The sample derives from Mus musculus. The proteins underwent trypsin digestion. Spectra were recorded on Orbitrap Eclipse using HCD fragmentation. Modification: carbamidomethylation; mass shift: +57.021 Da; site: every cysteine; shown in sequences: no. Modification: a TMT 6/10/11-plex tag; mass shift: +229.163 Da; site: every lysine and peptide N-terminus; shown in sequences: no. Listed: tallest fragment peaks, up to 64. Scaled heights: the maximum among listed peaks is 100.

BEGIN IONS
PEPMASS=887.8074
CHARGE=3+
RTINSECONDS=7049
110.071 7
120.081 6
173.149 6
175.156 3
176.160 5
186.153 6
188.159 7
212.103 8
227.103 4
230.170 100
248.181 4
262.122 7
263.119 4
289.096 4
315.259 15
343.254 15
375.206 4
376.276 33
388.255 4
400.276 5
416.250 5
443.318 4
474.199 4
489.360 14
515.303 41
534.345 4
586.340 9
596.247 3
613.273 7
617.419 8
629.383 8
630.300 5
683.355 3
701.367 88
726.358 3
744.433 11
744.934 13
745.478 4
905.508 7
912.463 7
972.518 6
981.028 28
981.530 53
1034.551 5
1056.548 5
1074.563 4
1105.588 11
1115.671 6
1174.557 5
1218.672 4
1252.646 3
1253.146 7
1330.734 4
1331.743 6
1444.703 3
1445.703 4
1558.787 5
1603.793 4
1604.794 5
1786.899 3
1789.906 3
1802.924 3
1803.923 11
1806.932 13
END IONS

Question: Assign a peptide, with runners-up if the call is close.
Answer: LGDADPNFDRLIAECQQLK, 99%

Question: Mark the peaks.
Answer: imm F 120.081 | internal PN 212.103 | whole tag 230.170 | internal CQ 289.096 | a1 315.259 | b1 343.254 | y1 376.276 | b2 400.276 | internal DPNF 474.199 | y2 489.360 | b3 515.303 | b4 586.340 | y3 617.419 | internal PNFDR 630.300 | b5-H2O 683.355 | b5 701.367 | y10^2 744.433 | y10^2 M+1 744.934 | y4 745.478 | y5 905.508 | b7 912.463 | y14-NH3^2 972.518 | y14^2 981.028 | y14^2 M+1 981.530 | y6 1034.551 | y7 1105.588 | b9 1174.557 | y8 1218.672

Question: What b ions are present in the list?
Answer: b1, b2, b3, b4, b5, b7 and b9.